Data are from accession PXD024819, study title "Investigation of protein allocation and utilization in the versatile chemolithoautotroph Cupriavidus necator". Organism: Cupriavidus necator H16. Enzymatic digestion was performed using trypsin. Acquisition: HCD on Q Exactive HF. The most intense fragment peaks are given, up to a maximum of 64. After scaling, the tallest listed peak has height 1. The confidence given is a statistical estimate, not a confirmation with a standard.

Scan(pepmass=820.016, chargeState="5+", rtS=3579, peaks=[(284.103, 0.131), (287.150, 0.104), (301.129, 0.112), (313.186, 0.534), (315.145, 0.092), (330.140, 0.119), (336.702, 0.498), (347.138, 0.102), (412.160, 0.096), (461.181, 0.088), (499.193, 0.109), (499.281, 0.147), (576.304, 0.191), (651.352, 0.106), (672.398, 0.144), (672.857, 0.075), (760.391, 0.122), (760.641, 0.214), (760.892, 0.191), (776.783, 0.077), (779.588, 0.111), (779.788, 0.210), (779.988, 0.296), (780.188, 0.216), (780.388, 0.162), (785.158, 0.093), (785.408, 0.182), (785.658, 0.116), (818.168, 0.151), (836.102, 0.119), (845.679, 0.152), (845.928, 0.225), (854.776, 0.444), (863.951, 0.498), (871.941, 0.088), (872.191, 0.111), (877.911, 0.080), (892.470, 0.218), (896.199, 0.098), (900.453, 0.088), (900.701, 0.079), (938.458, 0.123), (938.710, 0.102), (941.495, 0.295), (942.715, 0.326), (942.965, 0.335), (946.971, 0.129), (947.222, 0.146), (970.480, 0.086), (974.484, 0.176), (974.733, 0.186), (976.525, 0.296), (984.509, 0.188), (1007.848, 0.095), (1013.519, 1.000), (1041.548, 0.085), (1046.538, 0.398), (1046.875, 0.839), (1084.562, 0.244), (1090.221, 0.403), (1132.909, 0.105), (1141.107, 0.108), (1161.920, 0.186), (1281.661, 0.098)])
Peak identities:
y5 672.398
y5++ 336.702
y8++ +IPD 499.281
y11++ +FAE 672.857
y15++ 863.951
y15+++ 576.304
y17++ +PK 976.525
y17+++ 651.352
y19++ +SE 1084.562
y20++ +L 1141.107
y23++ +GSH 1281.661
y23+++ 854.776
y24+++ +L 892.470
y25+++ +F 941.495
y26+++ +E 984.509
y27+++ +S 1013.519
y28+++ +V 1046.538
y29+++ +M 1090.221
y30+++ +Q 1132.909
y31+++ +S 1161.920
b3 +ALQ 313.186
internal-QW-CO 287.150
internal-WN 301.129
internal-QW 315.145
internal-NSQ 330.140
internal-SQM 347.138
internal-NSQM 461.181
y28+++ isotope 1046.875
Interpretation: ALQWNSQMVSEFLGSHLSEPKPGVEFAEIPDMPLRR - 0.90
Modifications: none
Calculated mass: 4095.0346 Da
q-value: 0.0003
Residues whose order the peaks leave open: A1-Q3, W4-N5, G14-H16, S18-E19, P20-K21, P22-E25, F26-E28, I29-D31, M32-R36